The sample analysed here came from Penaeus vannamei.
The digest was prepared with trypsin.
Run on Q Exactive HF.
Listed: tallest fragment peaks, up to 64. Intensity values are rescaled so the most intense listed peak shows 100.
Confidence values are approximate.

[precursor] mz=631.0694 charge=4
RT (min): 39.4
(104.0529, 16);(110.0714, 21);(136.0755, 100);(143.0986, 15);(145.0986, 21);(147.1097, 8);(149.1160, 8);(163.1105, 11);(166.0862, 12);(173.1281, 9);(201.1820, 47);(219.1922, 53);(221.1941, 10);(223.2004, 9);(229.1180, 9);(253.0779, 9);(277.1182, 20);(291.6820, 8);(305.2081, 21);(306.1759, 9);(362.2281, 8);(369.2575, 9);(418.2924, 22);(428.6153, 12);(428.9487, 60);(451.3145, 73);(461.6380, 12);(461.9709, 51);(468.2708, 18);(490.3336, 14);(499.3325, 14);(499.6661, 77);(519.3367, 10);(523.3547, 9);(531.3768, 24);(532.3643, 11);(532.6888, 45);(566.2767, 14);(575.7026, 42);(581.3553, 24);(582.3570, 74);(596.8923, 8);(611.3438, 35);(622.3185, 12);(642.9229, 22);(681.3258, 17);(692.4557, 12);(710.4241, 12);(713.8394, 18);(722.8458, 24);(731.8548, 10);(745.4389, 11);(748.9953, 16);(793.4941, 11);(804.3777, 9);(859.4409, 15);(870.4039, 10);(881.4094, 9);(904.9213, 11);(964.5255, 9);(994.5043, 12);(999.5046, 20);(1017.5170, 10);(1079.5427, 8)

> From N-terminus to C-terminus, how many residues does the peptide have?
17 residues in total.

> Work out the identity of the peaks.
y1 = 451.3145, y2 = 582.3570, y2++ = 291.6820, b1 = 362.2281, b3 = 622.3185, b6 = 881.4094, b7 = 994.5043, b8++ = 566.2767, b10++ = 681.3258, b11++ = 731.8548, b13++ = 870.4039, b11-H2O++ = 722.8458, b12-H2O++ = 804.3777, b14-H2O++ = 904.9213, M immonium = 104.0529, H immonium = 110.0714, Y immonium = 136.0755

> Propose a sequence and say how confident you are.
[iTRAQ8plex]-GMEMAGIHETTYNSIMK[iTRAQ8plex]
Estimated confidence: 99%

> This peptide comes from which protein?
Cytoplasmic-type actin 2 (A0A2H4V3C5), residues 269 to 285; number of other genes with the same peptide: 1.

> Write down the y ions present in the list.
y1 and y2.

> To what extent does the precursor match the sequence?
The calculated m/z comes out at 631.0732, for an error of -6.0 ppm.